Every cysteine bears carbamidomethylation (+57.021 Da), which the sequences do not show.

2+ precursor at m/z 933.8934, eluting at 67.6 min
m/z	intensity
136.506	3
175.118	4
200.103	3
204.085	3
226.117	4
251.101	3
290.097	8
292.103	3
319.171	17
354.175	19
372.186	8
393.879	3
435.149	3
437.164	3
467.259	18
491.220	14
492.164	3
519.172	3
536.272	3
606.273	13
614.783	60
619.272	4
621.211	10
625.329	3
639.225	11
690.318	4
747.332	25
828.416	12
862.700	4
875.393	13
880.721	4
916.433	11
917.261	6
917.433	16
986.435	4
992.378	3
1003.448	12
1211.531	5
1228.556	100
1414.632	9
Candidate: SDSYGEPQQQGAQGDGSR (prob. 0.99)
Formula: C73H111N25O33; Precursor error: -2.9 ppm; Bonds covered: 11 of 17; Precursor neutral mass: 1865.772 Da; Order taken from the database: S1-S3, G5-E6, P7-Q8, G14-D15, G16-S17
Peaks accounted for:
| m/z | ion |
|---|---|
| 175.118 | y1 |
| 200.103 | int AQ |
| 226.117 | int PQ |
| 251.101 | int SY |
| 290.097 | b3 |
| 319.171 | y3 |
| 354.175 | int PQQ |
| 435.149 | b4-H2O |
| 437.164 | int SYGE |
| 491.220 | y5 |
| 492.164 | b5-H2O |
| 606.273 | y12-NH3++ |
| 614.783 | y12++ |
| 619.272 | y6 |
| 621.211 | b6-H2O |
| 639.225 | b6 |
| 690.318 | y7 |
| 747.332 | y8 |
| 875.393 | y9 |
| 986.435 | y10-NH3 |
| 992.378 | b9 |
| 1003.448 | y10 |
| 1211.531 | y12-NH3 |
| 1228.556 | y12 |
| 1414.632 | y14 |

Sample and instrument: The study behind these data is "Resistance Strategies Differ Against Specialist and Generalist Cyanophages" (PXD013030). Sample conditions: organism: Synechococcus; treatment: cyanophage infection. Enzyme used for proteolysis: trypsin. These are HCD spectra acquired on Q Exactive.